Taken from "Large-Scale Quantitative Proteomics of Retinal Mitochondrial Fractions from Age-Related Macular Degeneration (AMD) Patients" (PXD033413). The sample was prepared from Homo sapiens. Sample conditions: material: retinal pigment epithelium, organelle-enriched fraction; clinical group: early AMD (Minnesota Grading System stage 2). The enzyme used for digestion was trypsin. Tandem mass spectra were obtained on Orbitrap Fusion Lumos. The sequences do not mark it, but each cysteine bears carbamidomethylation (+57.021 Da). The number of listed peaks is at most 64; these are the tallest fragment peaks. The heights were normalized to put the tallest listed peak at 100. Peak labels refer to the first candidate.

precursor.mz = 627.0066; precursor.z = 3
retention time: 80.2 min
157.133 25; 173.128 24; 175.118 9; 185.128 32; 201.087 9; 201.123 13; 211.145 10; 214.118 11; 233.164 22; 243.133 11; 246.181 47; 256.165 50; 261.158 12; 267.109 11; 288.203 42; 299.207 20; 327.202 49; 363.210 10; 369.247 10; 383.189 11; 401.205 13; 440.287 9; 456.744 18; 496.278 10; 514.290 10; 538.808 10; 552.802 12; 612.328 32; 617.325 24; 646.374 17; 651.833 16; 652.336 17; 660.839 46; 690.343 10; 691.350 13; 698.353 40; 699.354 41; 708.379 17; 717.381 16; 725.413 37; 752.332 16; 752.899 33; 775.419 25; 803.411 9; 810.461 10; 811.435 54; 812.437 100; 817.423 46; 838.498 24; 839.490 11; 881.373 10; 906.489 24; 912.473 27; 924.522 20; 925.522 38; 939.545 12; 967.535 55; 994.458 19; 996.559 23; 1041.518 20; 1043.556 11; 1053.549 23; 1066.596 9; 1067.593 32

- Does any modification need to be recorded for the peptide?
  The answer is no.

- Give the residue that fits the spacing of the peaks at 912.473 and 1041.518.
  Observed difference: 129.045. Matching residue: glutamate (E). Residue mass: 129.043.

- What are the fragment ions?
  246.181 → y2 +VK
646.374 → y6
775.419 → y7 +E
912.473 → y8 +H
456.744 → y8 2+
1041.518 → y9 +E
201.123 → b3 2+ +MRL
612.328 → b5 +PN
725.413 → b6 +L
363.210 → b6 2+
838.498 → b7 +L
967.535 → b8 +E
552.802 → b9 2+ +H
617.325 → b10 2+ +E
660.839 → b11 2+ +S
717.381 → b12 2+ +L
752.899 → b13 2+ +A
817.423 → b14 2+ +E
708.379 → b6-NH3
651.833 → b11-H2O 2+
939.545 → a8
401.205 → internal ESLA
652.336 → b11-H2O 2+ 13C

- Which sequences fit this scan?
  {"MRLPNLLEHESLAEVK": "99%"}

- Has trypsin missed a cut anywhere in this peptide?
  1 missed, following R2.

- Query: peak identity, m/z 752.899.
  At m/z 752.899: b13 2+, corresponding to the first 13 residues (MRLPNLLEHESLA), charge 2+.